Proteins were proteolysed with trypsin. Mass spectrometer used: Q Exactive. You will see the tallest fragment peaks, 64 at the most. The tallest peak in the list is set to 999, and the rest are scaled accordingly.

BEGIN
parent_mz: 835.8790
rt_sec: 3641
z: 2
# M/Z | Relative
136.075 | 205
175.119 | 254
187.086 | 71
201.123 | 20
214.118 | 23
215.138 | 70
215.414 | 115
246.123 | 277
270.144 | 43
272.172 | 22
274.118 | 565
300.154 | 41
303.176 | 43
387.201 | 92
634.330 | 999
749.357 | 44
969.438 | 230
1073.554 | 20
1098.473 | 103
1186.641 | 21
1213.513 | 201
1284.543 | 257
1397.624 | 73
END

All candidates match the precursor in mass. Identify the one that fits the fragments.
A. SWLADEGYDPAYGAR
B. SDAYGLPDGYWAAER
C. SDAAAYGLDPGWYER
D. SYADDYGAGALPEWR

Choose A, SWLADEGYDPAYGAR. Ion types: b and y; matched: 11 for A, 2 for B, 3 for C and 1 for D.

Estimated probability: 0.99
Fragment assignments:
ion	m/z
y1	175.119
y3	303.176
y6	634.330
y7	749.357
y9	969.438
y10	1098.473
y11	1213.513
y12	1284.543
y13	1397.624
b2	274.118
b3	387.201
a2	246.123
int. LAD	300.154
Y immonium	136.075